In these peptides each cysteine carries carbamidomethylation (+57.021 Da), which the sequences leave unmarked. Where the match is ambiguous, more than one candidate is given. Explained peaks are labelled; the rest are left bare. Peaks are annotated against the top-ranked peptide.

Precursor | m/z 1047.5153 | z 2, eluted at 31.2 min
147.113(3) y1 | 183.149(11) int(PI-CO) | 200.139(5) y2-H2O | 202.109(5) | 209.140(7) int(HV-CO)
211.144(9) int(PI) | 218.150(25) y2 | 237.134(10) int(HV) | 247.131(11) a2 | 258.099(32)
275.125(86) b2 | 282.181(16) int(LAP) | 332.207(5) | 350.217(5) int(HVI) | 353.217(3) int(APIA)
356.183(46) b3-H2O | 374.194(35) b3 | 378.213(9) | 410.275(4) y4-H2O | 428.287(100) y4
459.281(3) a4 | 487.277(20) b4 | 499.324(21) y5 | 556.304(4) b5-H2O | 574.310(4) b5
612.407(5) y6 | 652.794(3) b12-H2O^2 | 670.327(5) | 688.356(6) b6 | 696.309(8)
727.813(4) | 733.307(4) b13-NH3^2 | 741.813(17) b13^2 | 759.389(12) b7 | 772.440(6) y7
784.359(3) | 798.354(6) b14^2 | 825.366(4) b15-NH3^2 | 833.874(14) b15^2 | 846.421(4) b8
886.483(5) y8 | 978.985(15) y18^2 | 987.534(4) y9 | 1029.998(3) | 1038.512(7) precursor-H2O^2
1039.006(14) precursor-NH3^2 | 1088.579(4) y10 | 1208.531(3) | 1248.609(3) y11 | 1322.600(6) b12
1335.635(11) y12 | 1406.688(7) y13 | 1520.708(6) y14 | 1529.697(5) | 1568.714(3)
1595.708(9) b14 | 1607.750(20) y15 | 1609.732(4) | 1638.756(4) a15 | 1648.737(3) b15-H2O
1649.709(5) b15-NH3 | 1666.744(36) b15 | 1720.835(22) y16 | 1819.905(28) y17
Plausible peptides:
1. HHVISNASCTTNCLAPIAK (99%)
Modifications: only the fixed ones
Formula: C87H144N28O28S2
Monoisotopic mass: 2093.0146 Da
Error: +0.7 ppm
Protein: Glyceraldehyde-3-phosphate dehydrogenase (gapA, Q1D8J1)
Taxon: Myxococcus xanthus
Measured neutral mass: 2093.016 Da

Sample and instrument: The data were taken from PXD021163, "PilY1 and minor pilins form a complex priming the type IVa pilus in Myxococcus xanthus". This one is from Myxococcus xanthus DK 1622. Sample details: strain: DK1622 derivative. The proteins were cleaved with trypsin. Source instrument: Q Exactive.